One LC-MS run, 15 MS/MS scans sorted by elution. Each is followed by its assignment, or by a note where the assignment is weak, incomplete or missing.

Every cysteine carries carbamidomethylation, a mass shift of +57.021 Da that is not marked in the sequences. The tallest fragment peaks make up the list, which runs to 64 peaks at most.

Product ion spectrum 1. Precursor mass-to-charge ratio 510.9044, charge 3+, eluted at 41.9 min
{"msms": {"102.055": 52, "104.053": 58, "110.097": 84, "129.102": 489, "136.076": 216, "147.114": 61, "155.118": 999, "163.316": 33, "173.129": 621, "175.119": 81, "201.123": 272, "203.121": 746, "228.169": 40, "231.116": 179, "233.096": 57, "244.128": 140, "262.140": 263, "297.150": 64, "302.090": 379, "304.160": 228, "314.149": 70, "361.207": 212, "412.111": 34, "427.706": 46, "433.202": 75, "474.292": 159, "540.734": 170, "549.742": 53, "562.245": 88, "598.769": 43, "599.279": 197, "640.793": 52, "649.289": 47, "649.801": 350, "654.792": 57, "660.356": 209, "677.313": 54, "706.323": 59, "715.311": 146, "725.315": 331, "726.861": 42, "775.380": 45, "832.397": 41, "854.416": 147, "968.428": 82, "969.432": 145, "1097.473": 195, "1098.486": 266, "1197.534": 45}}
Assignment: VMTVEDKYEEER picked at isotope +3
Probability: 0.90
Elemental formula: C64H102N16O25S
Matched intensity: 34%
Bonds covered: 9 of 11
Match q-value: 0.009
Residues whose order the peaks leave open: V1-M2, D6-K7
Peaks accounted for:
imm E 102.06
imm M 104.05
imm Y 136.08
y1 175.12
a2 203.12
b2 231.12
y2 304.16
b3-H2O 314.15
y3 433.20
y4 562.25
y9^2 598.77
y10^2 649.29
y5 725.32
y7 968.43
y7 13C 969.43
y8 1097.47
y8 13C 1098.49

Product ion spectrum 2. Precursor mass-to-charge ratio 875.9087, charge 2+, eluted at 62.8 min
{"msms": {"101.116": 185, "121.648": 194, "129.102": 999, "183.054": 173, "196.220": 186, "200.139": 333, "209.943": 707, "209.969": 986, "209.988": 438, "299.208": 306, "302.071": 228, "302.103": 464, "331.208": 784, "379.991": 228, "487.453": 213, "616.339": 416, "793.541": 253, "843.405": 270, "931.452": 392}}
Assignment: AKVEEM[Oxidation]DWEGIDGVR picked at isotope +1
Probability: 0.85
Competing matches: another sequence or form (confidence 0.15)
Elemental formula: C74H116N20O27S
Matched intensity: 32%
Bonds covered: 5 of 14
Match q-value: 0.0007
Residues whose order the peaks leave open: A1-K2, E4-D7, W8-E9, G10-D12, G13-R15
Peaks accounted for:
b2 200.14
b3 299.21
y3 331.21
y6 616.34
precursor-CH4SO^2 843.41
y8 931.45

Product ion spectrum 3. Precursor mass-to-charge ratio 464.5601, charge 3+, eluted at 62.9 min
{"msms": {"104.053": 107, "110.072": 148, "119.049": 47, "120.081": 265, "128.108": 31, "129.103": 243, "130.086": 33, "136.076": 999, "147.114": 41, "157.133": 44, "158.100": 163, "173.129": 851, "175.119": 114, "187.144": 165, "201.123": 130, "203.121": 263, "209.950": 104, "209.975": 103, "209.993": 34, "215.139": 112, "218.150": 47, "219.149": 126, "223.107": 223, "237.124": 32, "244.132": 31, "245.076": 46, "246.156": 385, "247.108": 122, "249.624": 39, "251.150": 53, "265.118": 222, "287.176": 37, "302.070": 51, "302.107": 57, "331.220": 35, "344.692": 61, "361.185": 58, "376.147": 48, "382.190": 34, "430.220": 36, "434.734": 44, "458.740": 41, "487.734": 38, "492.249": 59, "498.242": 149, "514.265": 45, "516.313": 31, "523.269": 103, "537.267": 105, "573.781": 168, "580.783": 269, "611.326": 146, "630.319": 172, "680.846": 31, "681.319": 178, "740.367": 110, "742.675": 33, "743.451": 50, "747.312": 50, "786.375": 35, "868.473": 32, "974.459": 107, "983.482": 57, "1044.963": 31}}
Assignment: MVDELDDLERR picked at isotope +1
Probability: 0.99
Elemental formula: C56H95N17O22S
Matched intensity: 16%
Bonds covered: 8 of 10
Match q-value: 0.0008
Residues whose order the peaks leave open: L5-D6, L8-E9
Peaks accounted for:
imm M 104.05
y1 175.12
a2 203.12
y4^2 287.18
y2 331.22
y5^2 344.69
y7^2 458.74
y8-H2O^2 514.27
y8^2 523.27
y9^2 580.78
y10^2 630.32
y6-NH3 786.38

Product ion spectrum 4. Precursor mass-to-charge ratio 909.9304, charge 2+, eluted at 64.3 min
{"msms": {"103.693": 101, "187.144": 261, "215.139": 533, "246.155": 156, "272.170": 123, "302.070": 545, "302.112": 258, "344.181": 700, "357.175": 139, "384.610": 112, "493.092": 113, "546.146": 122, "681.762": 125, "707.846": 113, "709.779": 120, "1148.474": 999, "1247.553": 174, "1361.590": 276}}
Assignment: TLEINVSNENVEDDAR picked at isotope +1
Probability: 0.90
Elemental formula: C73H120N22O32
Matched intensity: 65%
Bonds covered: 6 of 15
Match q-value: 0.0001
Residues whose order the peaks leave open: T1-L2, S7-D14, A15-R16
Peaks accounted for:
a2 187.14
b2 215.14
y2 246.16
b3 344.18
int(EIN) 357.18
y10 1148.47
y11 1247.55
y12 1361.59

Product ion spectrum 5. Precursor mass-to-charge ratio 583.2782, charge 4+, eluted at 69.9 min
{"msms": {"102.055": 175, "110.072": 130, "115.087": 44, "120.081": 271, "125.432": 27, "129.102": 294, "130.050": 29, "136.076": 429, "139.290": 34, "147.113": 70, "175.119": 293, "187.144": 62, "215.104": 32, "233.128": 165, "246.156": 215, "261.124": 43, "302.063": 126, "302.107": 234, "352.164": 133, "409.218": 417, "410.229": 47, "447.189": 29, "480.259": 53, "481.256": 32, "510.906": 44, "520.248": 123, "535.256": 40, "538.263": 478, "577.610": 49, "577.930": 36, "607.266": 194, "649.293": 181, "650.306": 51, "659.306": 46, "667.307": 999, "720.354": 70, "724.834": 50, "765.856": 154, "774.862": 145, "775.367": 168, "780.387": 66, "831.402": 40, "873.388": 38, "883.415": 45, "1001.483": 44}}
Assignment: VDHKFDMKPYGETIEEYAR picked at isotope +2
Probability: 0.99
Elemental formula: C104H154N26O33S
Matched intensity: 75%
Bonds covered: 11 of 18
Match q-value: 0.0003
Residues whose order the peaks leave open: V1-D2, F5-M7, P9-T13
Peaks accounted for:
imm E 102.06
imm H 110.07
imm F 120.08
imm Y 136.08
y1 175.12
b2 215.10
y2 246.16
y4-NH3^2 261.12
b3 352.16
y3 409.22
int(PYGE) 447.19
b4 480.26
y4-H2O 520.25
y4 538.26
y10-NH3^2 607.27
y5-H2O 649.29
y5 667.31
b13-H2O^2 765.86
b13^2 774.86
b13^2 13C 775.37
y6 780.39
b14^2 831.40
b7 873.39
b8 1001.48

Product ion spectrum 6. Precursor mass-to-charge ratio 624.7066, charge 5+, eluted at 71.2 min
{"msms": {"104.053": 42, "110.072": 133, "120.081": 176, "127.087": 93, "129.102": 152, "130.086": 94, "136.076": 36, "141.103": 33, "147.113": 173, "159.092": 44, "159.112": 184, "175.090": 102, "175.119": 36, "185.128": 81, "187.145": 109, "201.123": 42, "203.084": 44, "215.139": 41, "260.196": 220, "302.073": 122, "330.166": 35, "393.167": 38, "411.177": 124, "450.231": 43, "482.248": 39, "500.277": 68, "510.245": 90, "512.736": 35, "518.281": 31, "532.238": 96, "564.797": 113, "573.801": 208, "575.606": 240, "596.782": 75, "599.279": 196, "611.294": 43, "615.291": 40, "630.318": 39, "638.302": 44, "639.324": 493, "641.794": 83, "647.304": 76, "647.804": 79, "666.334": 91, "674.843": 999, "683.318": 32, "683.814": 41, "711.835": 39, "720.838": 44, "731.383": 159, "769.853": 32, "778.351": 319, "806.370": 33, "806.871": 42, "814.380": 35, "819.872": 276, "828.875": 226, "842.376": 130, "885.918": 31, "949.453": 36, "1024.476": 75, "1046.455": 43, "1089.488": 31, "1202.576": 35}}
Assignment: WSHVTFEHPATFDTLAMEENKKEEIK picked at isotope +2
Probability: 0.99
Elemental formula: C140H209N35O44S
Matched intensity: 75%
Bonds covered: 16 of 25
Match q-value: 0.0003
Residues whose order the peaks leave open: W1-H3, F6-H8, E18-K22
Peaks accounted for:
imm M 104.05
imm H 110.07
imm F 120.08
y1-H2O 129.10
y1-NH3 130.09
y1 147.11
imm W 159.09
int(AM-CO) 175.09
int(LA) 185.13
int(TL-CO) 187.15
int(VT) 201.12
int(AM) 203.08
int(TL) 215.14
y2 260.20
int(DTL) 330.17
b3-H2O 393.17
b3 411.18
y11^3 450.23
a4 482.25
b4 510.25
b8^2 512.74
y4 518.28
int(PATFD) 532.24
y9-H2O^2 564.80
y9^2 573.80
b10^2 596.78
b5 611.29
y10-H2O^2 630.32
b11-H2O^2 638.30
y10^2 639.32
b11^2 647.30
b11^2 13C 647.80
y17^3 666.33
y11^2 674.84
b12-H2O^2 711.84
b12^2 720.84
y12^2 731.38
b13^2 778.35
b14-H2O^2 819.87
b14^2 828.88

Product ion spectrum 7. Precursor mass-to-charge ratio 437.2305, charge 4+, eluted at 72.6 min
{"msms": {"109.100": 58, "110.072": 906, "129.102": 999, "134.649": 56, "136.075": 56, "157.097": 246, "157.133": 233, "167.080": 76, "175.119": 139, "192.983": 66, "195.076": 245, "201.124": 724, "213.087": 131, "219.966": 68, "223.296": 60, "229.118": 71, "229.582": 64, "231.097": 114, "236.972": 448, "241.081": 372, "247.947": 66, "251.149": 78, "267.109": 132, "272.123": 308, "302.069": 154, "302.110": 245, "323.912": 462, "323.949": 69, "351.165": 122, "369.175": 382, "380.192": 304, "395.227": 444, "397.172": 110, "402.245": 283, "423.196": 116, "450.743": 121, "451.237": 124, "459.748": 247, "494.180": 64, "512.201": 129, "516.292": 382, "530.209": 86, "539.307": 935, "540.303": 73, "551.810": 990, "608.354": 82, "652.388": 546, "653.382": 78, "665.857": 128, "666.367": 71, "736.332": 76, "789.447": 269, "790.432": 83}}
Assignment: EEGVDIALEHIHNIR picked at isotope +1
Probability: 0.99
Elemental formula: C75H121N23O25
Matched intensity: 71%
Bonds covered: 9 of 14
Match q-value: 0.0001
Residues whose order the peaks leave open: E1-D5, N13-I14
Peaks accounted for:
imm H 110.07
int(GV-CO) 129.10
int(GV) 157.10
y1 175.12
int(DI-CO) 201.12
int(DI) 229.12
a2 231.10
b2-H2O 241.08
int(HI) 251.15
int(EH) 267.11
int(GVD) 272.12
int(LEH) 380.19
y6^2 395.23
b4-H2O 397.17
y3 402.25
y7-H2O^2 450.74
y7-NH3^2 451.24
y7^2 459.75
b5-H2O 512.20
y8^2 516.29
b5 530.21
y4 539.31
y9^2 551.81
y10^2 608.35
y5 652.39
y6 789.45

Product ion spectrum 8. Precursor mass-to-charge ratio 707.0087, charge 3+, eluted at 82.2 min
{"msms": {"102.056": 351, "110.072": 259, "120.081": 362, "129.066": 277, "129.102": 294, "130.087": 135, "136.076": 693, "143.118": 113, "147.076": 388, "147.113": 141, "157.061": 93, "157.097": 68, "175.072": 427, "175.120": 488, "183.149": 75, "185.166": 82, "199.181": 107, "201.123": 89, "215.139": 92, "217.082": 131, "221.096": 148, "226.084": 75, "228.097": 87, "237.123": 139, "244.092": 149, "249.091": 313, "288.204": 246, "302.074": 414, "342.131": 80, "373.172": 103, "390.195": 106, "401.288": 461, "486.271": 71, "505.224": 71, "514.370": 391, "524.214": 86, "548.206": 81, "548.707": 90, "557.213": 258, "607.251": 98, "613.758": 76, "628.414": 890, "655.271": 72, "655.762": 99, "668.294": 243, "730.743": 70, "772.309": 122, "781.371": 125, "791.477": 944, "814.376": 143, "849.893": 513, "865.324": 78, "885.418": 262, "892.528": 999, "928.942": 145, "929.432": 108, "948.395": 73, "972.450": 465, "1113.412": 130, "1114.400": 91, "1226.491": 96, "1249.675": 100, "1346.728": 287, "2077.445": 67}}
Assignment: M[Oxidation]TEEGHAPDELTYNILIR picked at isotope +1
Probability: 0.99
Elemental formula: C91H144N24O32S
Matched intensity: 56%
Bonds covered: 11 of 17
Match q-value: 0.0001
Residues whose order the peaks leave open: M1-T2, E3-A7, D9-E10
Peaks accounted for:
imm E 102.06
imm H 110.07
imm Y 136.08
y1 175.12
int(LT) 215.14
a2 221.10
b2 249.09
y2 288.20
b6-H2O^2 342.13
y3 401.29
y4 514.37
b10-H2O^2 548.21
b10-H2O^2 13C 548.71
b10^2 557.21
b11^2 613.76
y5 628.41
b12-H2O^2 655.27
y6 791.48
y7 892.53
b17^2 972.45
b10 1113.41
b11 1226.49
y10 1249.68
y11 1346.73

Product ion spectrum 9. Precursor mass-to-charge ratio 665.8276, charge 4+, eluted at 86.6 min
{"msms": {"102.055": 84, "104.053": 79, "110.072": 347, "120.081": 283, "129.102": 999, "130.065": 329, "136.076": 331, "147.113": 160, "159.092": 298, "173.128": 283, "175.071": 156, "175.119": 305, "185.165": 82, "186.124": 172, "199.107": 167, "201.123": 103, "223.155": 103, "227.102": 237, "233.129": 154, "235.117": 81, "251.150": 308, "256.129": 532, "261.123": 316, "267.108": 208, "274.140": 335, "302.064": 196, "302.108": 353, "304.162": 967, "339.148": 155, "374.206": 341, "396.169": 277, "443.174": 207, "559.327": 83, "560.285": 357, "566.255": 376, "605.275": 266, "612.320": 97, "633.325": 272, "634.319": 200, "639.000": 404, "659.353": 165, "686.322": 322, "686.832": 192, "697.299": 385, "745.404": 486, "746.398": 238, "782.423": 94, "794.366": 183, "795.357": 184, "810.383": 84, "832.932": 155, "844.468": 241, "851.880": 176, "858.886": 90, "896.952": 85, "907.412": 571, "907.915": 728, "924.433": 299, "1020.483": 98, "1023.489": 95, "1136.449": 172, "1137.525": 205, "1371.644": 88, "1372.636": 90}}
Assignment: GKPYLWVPESEPHNVNIMFDER picked at isotope +3
Probability: 0.99
Elemental formula: C121H177N31O35S
Matched intensity: 52%
Bonds covered: 15 of 21
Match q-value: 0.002
Residues whose order the peaks leave open: G1-K2, P3-L5, S10-E11, P12-H13, F19-D20
Peaks accounted for:
imm E 102.06
imm M 104.05
imm H 110.07
imm F 120.08
imm Y 136.08
imm W 159.09
y1 175.12
b2 186.12
y2 304.16
int(PYL) 374.21
int(PESE) 443.17
b5 559.33
int(PYLW) 560.29
y4 566.26
y15^3 605.28
int(PYLWV) 659.35
y11^2 686.32
y5 697.30
b6 745.40
y13^2 794.37
y6 810.38
b7 844.47
y14^2 858.89
y15^2 907.41
y15^2 13C 907.92
y7 924.43
y8 1023.49
y9 1137.53
y11 1371.64
y11 13C 1372.64

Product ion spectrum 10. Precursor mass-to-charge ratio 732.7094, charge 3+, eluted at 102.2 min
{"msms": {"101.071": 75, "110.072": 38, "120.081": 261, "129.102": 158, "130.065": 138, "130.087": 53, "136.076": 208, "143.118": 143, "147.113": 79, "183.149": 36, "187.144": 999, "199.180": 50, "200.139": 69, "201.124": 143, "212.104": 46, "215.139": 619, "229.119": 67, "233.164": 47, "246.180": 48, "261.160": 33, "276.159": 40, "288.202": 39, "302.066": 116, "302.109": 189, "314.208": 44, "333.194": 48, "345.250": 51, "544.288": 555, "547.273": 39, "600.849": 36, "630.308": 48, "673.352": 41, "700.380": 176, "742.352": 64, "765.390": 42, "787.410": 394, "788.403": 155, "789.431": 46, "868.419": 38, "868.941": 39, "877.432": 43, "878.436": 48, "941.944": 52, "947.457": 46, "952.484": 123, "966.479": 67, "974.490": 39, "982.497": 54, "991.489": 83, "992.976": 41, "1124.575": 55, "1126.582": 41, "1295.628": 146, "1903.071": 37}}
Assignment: GLFAEHSPLLDDISGVPNWK picked at isotope +1
Probability: 0.90
Elemental formula: C101H151N25O30
Matched intensity: 35%
Bonds covered: 8 of 19
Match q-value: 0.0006
Residues whose order the peaks leave open: G1-S7, P8-L9, L10-D12, G15-V16, P17-N18
Peaks accounted for:
imm H 110.07
imm F 120.08
y1-H2O 129.10
y1-NH3 130.09
a2 143.12
y1 147.11
y2 333.19
y4 544.29
y6 700.38
b7 742.35
y7 787.41
b9 952.48
b12 1295.63

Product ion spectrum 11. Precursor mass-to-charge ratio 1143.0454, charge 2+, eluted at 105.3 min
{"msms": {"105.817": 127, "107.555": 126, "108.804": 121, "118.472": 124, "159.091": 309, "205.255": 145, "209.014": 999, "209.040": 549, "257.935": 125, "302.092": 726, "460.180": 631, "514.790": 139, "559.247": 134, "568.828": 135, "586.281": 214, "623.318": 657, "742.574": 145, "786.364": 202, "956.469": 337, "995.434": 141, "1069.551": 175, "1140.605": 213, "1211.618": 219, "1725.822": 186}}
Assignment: SAWDVGTGNGQAAIGLAEYFEK picked at isotope +1
Probability: 0.80
Competing matches: SAWDVGTGN[Deamidated]GQAAIGLAEYFEK (confidence 0.05)
The extra dalton could be deamidation or an isotope peak.
Peaks accounted for, assuming the first:
imm W 159.09
b4 460.18
b5 559.25
y4 586.28
y6 786.36
y8 956.47
y9 1069.55
y11 1211.62
y17 1725.82

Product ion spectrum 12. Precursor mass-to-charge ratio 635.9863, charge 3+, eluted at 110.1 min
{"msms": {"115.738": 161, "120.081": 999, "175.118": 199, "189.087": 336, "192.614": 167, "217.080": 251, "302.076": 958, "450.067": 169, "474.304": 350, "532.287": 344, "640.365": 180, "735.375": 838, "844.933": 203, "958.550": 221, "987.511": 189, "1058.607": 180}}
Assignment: SEDM[Oxidation]FAHIEEILISVR picked at isotope +1
Probability: 0.90
Elemental formula: C83H133N21O28S
Matched intensity: 48%
Bonds covered: 5 of 15
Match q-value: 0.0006
Residues whose order the peaks leave open: S1-E2, D3-F5, A6-I8, E9-L12, I13-V15
Peaks accounted for:
imm F 120.08
y1 175.12
a2 189.09
b2 217.08
y4 474.30
y11^2 640.37
y14^2 844.93
y8 958.55

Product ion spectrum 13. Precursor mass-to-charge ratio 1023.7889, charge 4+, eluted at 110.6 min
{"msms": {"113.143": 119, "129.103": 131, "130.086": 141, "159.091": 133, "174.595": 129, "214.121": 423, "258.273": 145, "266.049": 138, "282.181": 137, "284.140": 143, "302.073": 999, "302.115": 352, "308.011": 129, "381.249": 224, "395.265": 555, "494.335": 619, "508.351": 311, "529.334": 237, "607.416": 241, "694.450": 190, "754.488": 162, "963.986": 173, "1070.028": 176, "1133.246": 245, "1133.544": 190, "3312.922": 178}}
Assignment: VPALLISPWIEPGTVLHEPNGPEPTSQFEHSSIPATLK picked at isotope +3
Probability: 0.40
Competing matches: VPALLISPWIEPGTVLHEPN[Deamidated]GPEPTSQFEHSSIPATLK picked at isotope +2 (confidence 0.15); another sequence or form (confidence 0.45)
The extra dalton could be deamidation or an isotope peak.
Peaks accounted for, assuming the first:
y1-H2O 129.10
y1-NH3 130.09
imm W 159.09
int(PAL) 282.18
b4 381.25
int(PALL) 395.27
b5 494.34
int(PALLI) 508.35
y5 529.33
b6 607.42
b7 694.45
y21^2 1133.54

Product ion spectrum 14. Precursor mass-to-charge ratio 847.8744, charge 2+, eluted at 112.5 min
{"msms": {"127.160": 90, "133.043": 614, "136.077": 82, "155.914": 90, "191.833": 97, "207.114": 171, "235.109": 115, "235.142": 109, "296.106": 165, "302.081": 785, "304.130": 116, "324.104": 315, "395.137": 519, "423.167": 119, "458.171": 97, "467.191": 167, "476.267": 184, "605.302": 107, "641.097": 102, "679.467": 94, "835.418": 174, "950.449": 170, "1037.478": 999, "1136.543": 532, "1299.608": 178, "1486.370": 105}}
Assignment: SFCYVSDMVEGLMR picked at isotope +1
Probability: 0.99
Elemental formula: C72H112N18O23S3
Matched intensity: 71%
Bonds covered: 8 of 13
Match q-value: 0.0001
Residues whose order the peaks leave open: S1-F2, M8-V9, G11-R14
Peaks accounted for:
imm C(cam) 133.04
imm Y 136.08
a2 207.11
b2 235.11
int(CY-CO) 296.11
int(CY) 324.10
b3 395.14
int(CYV) 423.17
y4 476.27
y5 605.30
y7 835.42
y8 950.45
y9 1037.48
y10 1136.54
y11 1299.61

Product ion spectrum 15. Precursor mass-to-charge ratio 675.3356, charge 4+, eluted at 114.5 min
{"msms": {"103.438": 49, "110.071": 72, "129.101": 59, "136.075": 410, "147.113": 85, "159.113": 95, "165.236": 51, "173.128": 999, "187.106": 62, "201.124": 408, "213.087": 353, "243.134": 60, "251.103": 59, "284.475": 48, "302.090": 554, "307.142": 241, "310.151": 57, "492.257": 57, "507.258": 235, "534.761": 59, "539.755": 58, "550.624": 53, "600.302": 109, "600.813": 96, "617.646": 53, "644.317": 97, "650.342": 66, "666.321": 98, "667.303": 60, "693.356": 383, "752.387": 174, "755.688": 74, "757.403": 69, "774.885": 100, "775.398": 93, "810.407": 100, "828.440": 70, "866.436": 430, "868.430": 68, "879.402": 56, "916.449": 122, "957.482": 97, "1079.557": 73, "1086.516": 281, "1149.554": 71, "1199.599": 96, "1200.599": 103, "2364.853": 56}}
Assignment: SLATHLENPDAYSVIEEALHSICK picked at isotope +1
Probability: 0.99
Elemental formula: C117H185N31O40S
Matched intensity: 79%
Bonds covered: 15 of 23
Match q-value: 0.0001
Residues whose order the peaks leave open: S1-L2, A3-E7, P9-D10, S13-V14, S21-I22
Peaks accounted for:
imm H 110.07
y1-H2O 129.10
imm Y 136.08
y1 147.11
int(SV-CO) 159.11
a2 173.13
int(SV) 187.11
b2 201.12
int(PD) 213.09
int(LE) 243.13
int(YS) 251.10
y2 307.14
int(ATH) 310.15
b5-H2O 492.26
y4 507.26
y9-H2O^2 534.76
b10^2 539.76
y10^2 600.30
y5 644.32
y12^2 693.36
b7 752.39
y6 757.40
y13^2 774.89
y14^2 810.41
y7 828.44
b8 866.44
y16^2 916.45
y8 957.48
y9 1086.52
b11 1149.55
y10 1199.60
y10 13C 1200.60

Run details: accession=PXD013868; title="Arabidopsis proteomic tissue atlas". This one is from Arabidopsis thaliana. Recorded for this sample: strain: Columbia-0; genotype: wild type. The proteins were cleaved with trypsin. Note that the data were acquired on Q Exactive HF with HCD fragmentation.